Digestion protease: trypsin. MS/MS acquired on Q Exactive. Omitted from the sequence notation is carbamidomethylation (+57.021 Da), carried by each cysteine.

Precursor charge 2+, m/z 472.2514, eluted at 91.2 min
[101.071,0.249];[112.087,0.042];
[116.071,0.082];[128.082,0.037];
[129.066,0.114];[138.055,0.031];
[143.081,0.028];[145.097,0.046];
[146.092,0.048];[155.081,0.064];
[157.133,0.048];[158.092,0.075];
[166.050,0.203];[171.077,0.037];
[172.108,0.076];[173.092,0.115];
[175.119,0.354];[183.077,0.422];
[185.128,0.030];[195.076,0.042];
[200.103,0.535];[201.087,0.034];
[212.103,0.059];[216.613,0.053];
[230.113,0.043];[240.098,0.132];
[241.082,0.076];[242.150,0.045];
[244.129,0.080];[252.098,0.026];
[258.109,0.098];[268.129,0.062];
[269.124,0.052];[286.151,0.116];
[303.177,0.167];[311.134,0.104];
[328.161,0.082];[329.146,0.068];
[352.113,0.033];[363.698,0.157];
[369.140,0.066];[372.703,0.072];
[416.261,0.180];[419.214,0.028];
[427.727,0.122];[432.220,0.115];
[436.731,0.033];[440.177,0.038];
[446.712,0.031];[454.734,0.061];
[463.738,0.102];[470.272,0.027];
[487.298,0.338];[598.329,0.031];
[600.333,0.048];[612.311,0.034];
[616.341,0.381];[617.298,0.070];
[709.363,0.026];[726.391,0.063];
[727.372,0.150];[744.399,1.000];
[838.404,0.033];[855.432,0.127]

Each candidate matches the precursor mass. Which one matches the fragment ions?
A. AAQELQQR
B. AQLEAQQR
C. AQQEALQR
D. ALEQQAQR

C - AQQEALQR.

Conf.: 99%
Ions assigned: 744.399 is y6 | 200.103 is b2 | 183.077 is b2-NH3 | 616.341 is y5 | 175.119 is y1 | 487.298 is y4 | 101.071 is Imm-Q | 416.261 is y3 | 303.177 is y2 | 363.698 is y6-H2O²⁺ | 727.372 is y6-NH3 | 240.098 is int(QE-H2O) | 855.432 is y7-NH3 | 427.727 is y7-H2O²⁺ | 286.151 is y2-NH3 | 173.092 is int(EA-CO) | 311.134 is b3-NH3 | 463.738 is prec-NH3²⁺ | 258.109 is int(QE) | 328.161 is b3 | 172.108 is a2 | 158.092 is y1-NH3 | 372.703 is y6²⁺ | 329.146 is int(QEA) | 726.391 is y6-H2O | 157.133 is int(AL-CO) | 242.150 is int(LQ) | 230.113 is int(QE-CO) | 112.087 is Imm-R-NH3 | 440.177 is b4-NH3 | 201.087 is int(EA) | 436.731 is y7²⁺ | 598.329 is y5-H2O | 185.128 is int(AL) | 470.272 is y4-NH3